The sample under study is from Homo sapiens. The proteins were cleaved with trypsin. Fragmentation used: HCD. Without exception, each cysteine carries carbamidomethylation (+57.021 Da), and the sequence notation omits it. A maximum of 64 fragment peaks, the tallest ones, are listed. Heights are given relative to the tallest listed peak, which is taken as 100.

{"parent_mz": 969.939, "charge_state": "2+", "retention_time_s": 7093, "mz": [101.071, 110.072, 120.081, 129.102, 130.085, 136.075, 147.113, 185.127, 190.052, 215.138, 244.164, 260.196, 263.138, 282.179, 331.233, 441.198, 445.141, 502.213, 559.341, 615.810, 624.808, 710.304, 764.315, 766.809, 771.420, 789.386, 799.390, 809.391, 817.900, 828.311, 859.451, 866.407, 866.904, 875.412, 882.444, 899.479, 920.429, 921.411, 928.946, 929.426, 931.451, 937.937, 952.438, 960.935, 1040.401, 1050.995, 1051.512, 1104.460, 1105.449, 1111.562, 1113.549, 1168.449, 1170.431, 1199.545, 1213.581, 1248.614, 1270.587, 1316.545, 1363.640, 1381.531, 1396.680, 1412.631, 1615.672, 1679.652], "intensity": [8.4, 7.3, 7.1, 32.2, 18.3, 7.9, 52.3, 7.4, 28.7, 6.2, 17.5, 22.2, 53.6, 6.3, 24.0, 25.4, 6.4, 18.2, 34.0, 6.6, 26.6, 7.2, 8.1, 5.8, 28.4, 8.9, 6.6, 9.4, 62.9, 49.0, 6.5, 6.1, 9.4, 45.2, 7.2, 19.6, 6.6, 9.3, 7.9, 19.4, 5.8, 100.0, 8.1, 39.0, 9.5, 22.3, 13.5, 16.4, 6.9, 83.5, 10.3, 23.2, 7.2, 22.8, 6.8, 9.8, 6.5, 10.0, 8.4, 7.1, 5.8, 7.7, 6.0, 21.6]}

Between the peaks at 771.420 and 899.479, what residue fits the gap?
Measured gap 128.059 versus residue mass 128.059: a match to glutamine (Q).

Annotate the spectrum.
147.113 y1 +K | 260.196 y2 +I | 331.233 y3 +A | 559.341 y5 +LD | 771.420 y7 +PD | 899.479 y8 +Q | 1111.562 y10 +PD | 1248.614 y11 +H | 624.808 y11++ | 1363.640 y12 +D | 789.386 y14++ +TL | 817.900 y15++ +G | 1040.401 b9 | 1168.449 b10 +Q | 129.102 y1-H2O | 130.085 y1-NH3 | 882.444 y8-NH3 | 615.810 y11-H2O++ | 809.391 y15-NH3++ | 866.407 y16-NH3++ | 445.141 b4-H2O | 1104.460 b10-CH4SO | 1316.545 b12-CH4SO | 937.937 precursor-CH4SO++ | 960.935 precursor-H2O++ | 185.127 int(AI) | 215.138 int(TL) | 441.198 int(PDLD) | 101.071 imm(Q) | 110.072 imm(H) | 866.904 y16-NH3++ 13C

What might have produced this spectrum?
[Carbamyl]-M[Oxidation]NGTLDHPDQPDLDAIK
Estimated confidence: 90%

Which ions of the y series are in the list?
y1, y2, y3, y5, y7, y8, y10, y11, y12, y14 and y15.

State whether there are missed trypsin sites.
None present.

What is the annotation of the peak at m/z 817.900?
That's y15++ at m/z 817.900, in other words the last 15 residues (GTLDHPDQPDLDAIK), charge 2+.

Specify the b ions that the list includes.
b9 and b10.